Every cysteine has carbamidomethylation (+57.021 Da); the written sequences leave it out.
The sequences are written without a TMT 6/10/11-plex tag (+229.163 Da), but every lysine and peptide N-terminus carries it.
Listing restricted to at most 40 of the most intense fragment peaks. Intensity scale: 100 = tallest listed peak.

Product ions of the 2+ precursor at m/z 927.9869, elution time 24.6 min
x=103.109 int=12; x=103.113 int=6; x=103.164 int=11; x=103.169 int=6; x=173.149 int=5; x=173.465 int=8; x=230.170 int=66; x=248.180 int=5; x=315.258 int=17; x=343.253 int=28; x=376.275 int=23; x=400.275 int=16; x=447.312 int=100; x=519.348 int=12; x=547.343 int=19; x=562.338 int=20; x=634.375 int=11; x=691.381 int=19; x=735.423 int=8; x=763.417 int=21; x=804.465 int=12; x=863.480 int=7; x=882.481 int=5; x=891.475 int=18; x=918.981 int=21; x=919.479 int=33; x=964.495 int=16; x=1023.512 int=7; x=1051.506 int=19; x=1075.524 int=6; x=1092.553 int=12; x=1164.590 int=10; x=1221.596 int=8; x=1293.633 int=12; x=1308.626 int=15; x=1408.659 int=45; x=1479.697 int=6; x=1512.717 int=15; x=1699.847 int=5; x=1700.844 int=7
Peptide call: LGFSEQCIEDAK
ID confidence: 0.99
Other candidates: n/a
Mods: only the fixed ones
Elemental formula: C75[13C]8H133N17[15N]2O26S
Calculated mass: 1853.9599 Da
Mass error: -0.3 ppm
Bonds covered: 11 of 11
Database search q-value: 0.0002
From protein: Succinate--CoA ligase [ADP-forming] subunit beta, mitochondrial (CTHT_0005390, G0RY46)
Protein positions: 653-664
Measured neutral mass: 1853.959 Da
Order not shown by the fragments: none
Ions assigned: 230.170 = whole tag; 315.258 = a1; 343.253 = b1; 376.275 = y1; 400.275 = b2; 447.312 = y2; 519.348 = a3; 547.343 = b3; 562.338 = y3; 634.375 = b4; 691.381 = y4; 735.423 = a5; 763.417 = b5; 804.465 = y5; 863.480 = a6; 891.475 = b6; 918.981 = precursor-18^2+; 919.479 = precursor-17^2+; 964.495 = y6; 1023.512 = a7; 1051.506 = b7; 1075.524 = y7-17; 1092.553 = y7; 1164.590 = b8; 1221.596 = y8; 1293.633 = b9; 1308.626 = y9; 1408.659 = b10; 1479.697 = b11; 1512.717 = y11

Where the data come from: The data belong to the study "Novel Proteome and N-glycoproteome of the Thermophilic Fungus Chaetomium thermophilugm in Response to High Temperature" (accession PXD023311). Sample from Thermochaetoides thermophila. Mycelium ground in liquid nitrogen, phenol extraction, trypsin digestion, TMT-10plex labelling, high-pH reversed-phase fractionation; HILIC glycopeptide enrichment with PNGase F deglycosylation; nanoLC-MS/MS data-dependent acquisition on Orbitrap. Conditions of this sample: strain: CGMCC 3.17990; material: mycelium; medium: CCM medium; time: 3 days growth; temperature: 30, 50 and 55 °C mixed in one TMT set; fraction: 10. Protein cleavage by trypsin. Fragmentation: HCD; instrument: Q Exactive Plus.